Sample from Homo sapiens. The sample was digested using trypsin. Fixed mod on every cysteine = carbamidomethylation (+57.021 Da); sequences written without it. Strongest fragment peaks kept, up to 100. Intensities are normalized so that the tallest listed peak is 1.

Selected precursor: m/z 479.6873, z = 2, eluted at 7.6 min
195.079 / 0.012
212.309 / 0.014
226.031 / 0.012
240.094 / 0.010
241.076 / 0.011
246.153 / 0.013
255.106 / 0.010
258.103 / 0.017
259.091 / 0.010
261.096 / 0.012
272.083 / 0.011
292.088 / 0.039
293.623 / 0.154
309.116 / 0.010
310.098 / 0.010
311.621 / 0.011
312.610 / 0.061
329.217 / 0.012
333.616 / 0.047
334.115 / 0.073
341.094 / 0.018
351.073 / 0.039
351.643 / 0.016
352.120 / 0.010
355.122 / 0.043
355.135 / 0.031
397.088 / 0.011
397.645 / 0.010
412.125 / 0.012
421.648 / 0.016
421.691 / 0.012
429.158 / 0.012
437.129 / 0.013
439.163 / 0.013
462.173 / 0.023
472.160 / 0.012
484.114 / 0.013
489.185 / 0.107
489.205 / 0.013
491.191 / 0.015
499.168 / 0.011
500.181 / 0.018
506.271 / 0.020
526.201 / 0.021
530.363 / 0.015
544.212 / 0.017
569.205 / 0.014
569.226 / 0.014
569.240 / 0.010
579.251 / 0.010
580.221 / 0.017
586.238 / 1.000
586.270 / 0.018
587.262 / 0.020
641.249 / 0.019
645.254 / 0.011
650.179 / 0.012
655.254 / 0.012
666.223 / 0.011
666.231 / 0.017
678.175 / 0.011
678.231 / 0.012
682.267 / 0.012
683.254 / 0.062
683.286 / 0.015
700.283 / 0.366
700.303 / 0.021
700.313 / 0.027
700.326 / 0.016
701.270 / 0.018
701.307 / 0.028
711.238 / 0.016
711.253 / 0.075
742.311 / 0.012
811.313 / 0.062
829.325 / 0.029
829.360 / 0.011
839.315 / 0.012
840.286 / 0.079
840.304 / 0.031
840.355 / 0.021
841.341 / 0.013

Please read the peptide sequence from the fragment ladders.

Precursor m/z 479.6873, charge 2+, neutral mass 957.360 Da.

y series (read from the C-terminus; start 19.018, water plus a proton):
y2 246.153: +227.135 = a gap that may be A + R, or L/I + N, or Q + V (this step gives no order)
y3 489.185: +243.032 = Y(+79.97)
y4 586.238: +97.053 = P
y5 700.283: +114.045 = N
y6 829.325: +129.042 = E
Gap from the last y ion to MH+: 129.04 = E

That gives EENPY(ph)[227.135 Da]; these steps do not settle the rest.

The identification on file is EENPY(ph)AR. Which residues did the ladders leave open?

- AR: calculated 227.138, observed 227.135
The peptide's calculated mass is 957.359 Da.

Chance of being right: 99%
Fragment assignments: 246.15 y2 | 489.19 y3 | 586.24 y4 | 293.62 y4++ | 700.28 y5 | 829.33 y6 | 259.09 b2 | 472.16 y3-NH3 | 569.21 y4-NH3 | 683.25 y5-NH3 | 811.31 y6-H2O | 355.12 b3-H2O | 412.13 internal-PY(ph)A